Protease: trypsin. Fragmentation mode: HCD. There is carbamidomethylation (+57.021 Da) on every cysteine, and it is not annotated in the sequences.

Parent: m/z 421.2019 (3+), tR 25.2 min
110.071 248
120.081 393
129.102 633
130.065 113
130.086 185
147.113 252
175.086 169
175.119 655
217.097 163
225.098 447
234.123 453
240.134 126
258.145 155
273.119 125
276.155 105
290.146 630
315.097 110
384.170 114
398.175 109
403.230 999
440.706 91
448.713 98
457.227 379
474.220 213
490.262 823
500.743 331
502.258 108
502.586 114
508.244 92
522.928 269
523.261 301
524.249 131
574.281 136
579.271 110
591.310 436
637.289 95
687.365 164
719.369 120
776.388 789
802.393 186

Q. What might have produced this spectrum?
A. NFSHGQTSLDR [99%]

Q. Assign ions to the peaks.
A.
175.119: y1+
290.146: y2+
403.230: y3+
490.262: y4+
591.310: y5+
719.369: y6+
776.388: y7+
457.227: y8++
500.743: y9++
574.281: y10++
273.119: y2-NH3+
448.713: y8-NH3++
234.123: a2+
225.098: int SH
110.071: imm H
120.081: imm F